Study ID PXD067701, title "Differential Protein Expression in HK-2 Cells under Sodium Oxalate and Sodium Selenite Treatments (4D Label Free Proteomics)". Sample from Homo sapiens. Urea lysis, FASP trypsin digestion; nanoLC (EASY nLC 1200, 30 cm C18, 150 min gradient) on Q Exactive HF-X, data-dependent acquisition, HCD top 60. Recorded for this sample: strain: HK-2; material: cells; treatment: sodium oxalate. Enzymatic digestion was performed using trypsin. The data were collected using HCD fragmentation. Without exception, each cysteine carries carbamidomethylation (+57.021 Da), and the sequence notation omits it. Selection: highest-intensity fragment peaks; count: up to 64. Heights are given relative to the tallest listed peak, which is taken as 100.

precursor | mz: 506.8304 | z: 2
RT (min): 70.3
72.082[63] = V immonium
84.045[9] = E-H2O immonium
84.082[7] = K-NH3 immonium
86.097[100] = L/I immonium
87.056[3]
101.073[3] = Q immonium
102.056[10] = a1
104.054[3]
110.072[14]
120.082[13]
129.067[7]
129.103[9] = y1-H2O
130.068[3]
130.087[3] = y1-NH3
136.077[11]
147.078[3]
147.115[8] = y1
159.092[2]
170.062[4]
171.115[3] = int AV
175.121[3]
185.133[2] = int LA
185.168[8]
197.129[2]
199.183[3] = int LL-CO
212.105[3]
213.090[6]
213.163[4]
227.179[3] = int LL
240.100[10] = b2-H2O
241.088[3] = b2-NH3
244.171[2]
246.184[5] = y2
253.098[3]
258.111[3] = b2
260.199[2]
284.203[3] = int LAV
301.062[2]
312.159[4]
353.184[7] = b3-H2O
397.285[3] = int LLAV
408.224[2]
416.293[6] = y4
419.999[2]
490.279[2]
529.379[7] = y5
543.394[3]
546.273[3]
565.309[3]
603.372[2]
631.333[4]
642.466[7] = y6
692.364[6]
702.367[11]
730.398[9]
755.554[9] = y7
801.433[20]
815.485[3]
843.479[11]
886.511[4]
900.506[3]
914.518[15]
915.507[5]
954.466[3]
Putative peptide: EQLLLAVVK
Conf.: near certain
Chemical formula: C47H85N11O13 | Precursor mass error: +13.2 ppm | Cleavages seen: 6 of 8 | Protein match: Annexin A5 (ANXA5, P08758) | Precursor neutral mass: 1011.646 Da | Peptide ends: one end was not made by the enzyme